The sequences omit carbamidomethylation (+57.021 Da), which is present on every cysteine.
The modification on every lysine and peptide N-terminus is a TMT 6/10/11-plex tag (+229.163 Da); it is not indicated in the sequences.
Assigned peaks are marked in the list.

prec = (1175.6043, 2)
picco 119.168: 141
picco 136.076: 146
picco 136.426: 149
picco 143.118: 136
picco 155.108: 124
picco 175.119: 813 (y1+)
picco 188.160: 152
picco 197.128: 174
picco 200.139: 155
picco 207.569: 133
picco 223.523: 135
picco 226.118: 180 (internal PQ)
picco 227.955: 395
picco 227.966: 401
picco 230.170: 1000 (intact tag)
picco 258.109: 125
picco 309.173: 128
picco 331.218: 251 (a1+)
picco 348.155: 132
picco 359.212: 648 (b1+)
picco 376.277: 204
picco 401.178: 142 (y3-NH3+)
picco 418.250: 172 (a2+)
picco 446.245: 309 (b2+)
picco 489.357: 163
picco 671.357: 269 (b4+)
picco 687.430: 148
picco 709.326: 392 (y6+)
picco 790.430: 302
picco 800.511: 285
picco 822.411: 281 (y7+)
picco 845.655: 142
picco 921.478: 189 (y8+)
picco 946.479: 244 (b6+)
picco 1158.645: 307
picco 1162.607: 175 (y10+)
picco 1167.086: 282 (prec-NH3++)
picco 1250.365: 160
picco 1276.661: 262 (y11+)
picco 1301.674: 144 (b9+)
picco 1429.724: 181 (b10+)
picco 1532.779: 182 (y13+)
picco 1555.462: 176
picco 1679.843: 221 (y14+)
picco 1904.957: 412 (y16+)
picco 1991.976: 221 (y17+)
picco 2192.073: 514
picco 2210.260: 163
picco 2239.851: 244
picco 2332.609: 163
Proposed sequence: ESPQFQQNLQVLGSFNER
Posterior probability: 99%
Other possibilities: none in contention
Matched intensity: 55%
Bond coverage: 12 of 17
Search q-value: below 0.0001
Protein: EG:8D8.1 protein (fs(1)N, O76904)
Position in protein: 1144-1161
Observed mass: 2349.194 Da
Stretches of unproven order: P3-Q4, G13-E17

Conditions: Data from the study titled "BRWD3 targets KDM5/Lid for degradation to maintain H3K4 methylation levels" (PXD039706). Organism(s): Drosophila melanogaster. Conditions of this sample: material: embryos; time: 18-24 h after egg laying; extract: anti-HA immunoprecipitation; mixed conditions: BRWD3-HA IP and Oregon-R control IP, 3 replicates each. Enzyme: trypsin. Acquisition details: instrument Orbitrap Fusion, fragmentation HCD.